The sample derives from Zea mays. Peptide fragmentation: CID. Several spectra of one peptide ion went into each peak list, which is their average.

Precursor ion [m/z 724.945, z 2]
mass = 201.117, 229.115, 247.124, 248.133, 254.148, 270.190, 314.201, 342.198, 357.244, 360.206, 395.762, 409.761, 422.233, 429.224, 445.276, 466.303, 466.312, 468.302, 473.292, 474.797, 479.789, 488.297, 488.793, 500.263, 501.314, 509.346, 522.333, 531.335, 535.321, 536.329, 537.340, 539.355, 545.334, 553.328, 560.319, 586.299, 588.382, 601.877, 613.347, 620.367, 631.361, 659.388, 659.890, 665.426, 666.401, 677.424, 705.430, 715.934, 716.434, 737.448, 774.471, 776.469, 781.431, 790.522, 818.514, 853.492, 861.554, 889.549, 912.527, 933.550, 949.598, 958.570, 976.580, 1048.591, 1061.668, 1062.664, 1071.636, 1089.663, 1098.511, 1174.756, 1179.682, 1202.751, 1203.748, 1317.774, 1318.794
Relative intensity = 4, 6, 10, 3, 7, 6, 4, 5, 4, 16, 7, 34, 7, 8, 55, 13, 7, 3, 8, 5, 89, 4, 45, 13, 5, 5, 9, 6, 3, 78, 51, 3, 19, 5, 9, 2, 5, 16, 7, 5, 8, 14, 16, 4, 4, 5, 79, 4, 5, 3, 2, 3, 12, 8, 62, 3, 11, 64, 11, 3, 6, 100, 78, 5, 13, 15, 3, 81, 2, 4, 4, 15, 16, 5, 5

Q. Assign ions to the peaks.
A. 247.124 [y(2) +DL], 360.206 [y(3) +I], 473.292 [y(4) +L], 560.319 [y(5) +S], 631.361 [y(6) +A], 912.527 [y(9) +PAL], 1179.682 [y(12) +PVA], 270.190 [b(2) +LR], 466.312 [b(4) +PV], 537.340 [b(5) +A], 705.430 [b(7) +PA], 818.514 [b(8) +L], 409.761 [b(8)^2], 889.549 [b(9) +A], 445.276 [b(9)^2], 976.580 [b(10) +S], 488.793 [b(10)^2], 1089.663 [b(11) +L], 545.334 [b(11)^2], 1202.751 [b(12) +I], 601.877 [b(12)^2], 1317.774 [b(13) +D], 659.388 [b(13)^2], 229.115 [y(2)-18], 342.198 [y(3)-18], 613.347 [y(6)-18], 659.890 [y(13)-17^2], 958.570 [b(10)-18], 479.789 [b(10)-18^2], 536.329 [b(11)-18^2], 509.346 [a(5)], 790.522 [a(8)], 861.554 [a(9)], 1061.668 [a(11)], 1174.756 [a(12)], 715.934 [parent-18^2], 201.117 [internal-SL], 314.201 [internal-SLI], 429.224 [internal-SLID], 553.328 [internal-PALASL], 716.434 [parent-18^2 M+1], 1062.664 [a(11) M+1], 1203.748 [b(12) M+1], 1318.794 [b(13) M+1]

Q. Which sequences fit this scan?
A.
1. LRPVAPALASLIDL	99%

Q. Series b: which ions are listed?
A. b2, b4, b5, b7, b8, b9, b10, b11, b12 and b13.

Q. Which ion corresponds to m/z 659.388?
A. What appears at m/z 659.388 is b(13)^2, namely the first 13 residues (LRPVAPALASLID), charge 2+.

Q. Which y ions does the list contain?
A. y2, y3, y4, y5, y6, y9 and y12.